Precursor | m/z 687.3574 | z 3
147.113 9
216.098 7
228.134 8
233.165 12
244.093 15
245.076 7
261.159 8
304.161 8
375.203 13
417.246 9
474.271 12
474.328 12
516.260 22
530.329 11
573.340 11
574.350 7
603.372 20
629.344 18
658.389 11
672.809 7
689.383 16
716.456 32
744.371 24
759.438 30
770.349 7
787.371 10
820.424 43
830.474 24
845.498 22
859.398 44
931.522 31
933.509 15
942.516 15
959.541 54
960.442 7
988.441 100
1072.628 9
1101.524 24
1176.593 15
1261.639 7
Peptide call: RLMDIDDELNELETLIK (prob. 99%)
Monoisotopic mass: 2059.0507 Da | Precursor error: -0.2 ppm | Share of listed intensity explained: 60% | Bonds covered: 11 of 16 | Protein's organism: Saccharomyces cerevisiae | Neutral mass: 2059.050 Da | Order not shown by the fragments: R1-D4, T14-I16
Marked peaks: 147.113 [y1+], 474.328 [y4+], 603.372 [y5+], 716.456 [y6+], 845.498 [y7+], 959.541 [y8+], 1072.628 [y9+], 516.260 [b4+], 629.344 [b5+], 744.371 [b6+], 859.398 [b7+], 988.441 [b8+], 1101.524 [b9+], 672.809 [b11++], 942.516 [y8-NH3+], 960.442 [a8+], 216.098 [int. NE-CO], 228.134 [int. LN], 244.093 [int. NE], 245.076 [int. DE]
Likely also present: LFNVVVQDSQTATQLLER/3 at m/z 687.71, with 261.159 [b2+], 304.161 [y2+], 375.203 [b3+], 417.246 [y3+], 474.271 [b4+], 530.329 [y4+], 573.340 [b5+], 658.389 [y5+], 759.438 [y6+], 830.474 [y7+], 931.522 [y8+], 1261.639 [y11+]

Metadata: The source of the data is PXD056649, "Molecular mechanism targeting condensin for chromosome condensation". Taxonomy: Saccharomyces cerevisiae. Sample details: material: recombinant full-length Sgo1 with condensin holo-complex; treatment: BS3 crosslinking; extract: gel band, GluC then trypsin digest. enzyme=trypsin. For these measurements the instrument was Orbitrap Fusion Lumos.